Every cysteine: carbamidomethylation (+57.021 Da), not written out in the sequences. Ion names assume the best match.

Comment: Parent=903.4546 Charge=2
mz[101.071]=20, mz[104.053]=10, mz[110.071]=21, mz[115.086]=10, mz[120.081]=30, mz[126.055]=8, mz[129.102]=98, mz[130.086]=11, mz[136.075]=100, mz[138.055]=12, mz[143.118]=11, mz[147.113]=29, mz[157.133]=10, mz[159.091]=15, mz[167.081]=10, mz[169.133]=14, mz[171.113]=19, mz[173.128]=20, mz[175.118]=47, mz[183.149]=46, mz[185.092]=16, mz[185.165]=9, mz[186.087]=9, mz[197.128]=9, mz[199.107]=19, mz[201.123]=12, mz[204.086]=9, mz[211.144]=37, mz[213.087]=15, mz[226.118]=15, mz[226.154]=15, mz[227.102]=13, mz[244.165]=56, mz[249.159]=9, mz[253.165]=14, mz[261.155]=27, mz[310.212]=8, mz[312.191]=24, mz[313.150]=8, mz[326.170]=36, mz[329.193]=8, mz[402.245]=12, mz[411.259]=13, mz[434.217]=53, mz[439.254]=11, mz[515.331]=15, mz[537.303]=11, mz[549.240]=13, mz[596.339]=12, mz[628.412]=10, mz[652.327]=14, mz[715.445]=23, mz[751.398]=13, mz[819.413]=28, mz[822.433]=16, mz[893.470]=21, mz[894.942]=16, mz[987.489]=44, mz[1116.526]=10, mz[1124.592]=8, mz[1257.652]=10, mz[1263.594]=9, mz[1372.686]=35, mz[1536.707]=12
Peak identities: y1 +R = 175.118, y3 +MQ = 434.217, y4 +D = 549.240, y8 = 987.489, y9 +E = 1116.526, y10 +F = 1263.594, y12 +SW = 1536.707, b6 = 819.413, b10 = 1257.652, b11 +D = 1372.686, b2-NH3 = 253.165, p-NH3^2+ = 894.942, int. PLV = 310.212, int. EPLV = 439.254, imm Q = 101.071, imm M = 104.053, imm F = 120.081, imm W = 159.091
Putative IDs:
- LRSWFEPLVEDMQR 99%
Formula: C81H124N22O23S | Theoretical neutral mass: 1804.8930 Da | Matched intensity: 29% | Cleavages seen: 7 of 13 | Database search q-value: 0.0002

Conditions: The digest was prepared with trypsin. The experiment used Q Exactive HF-X as its mass spectrometer.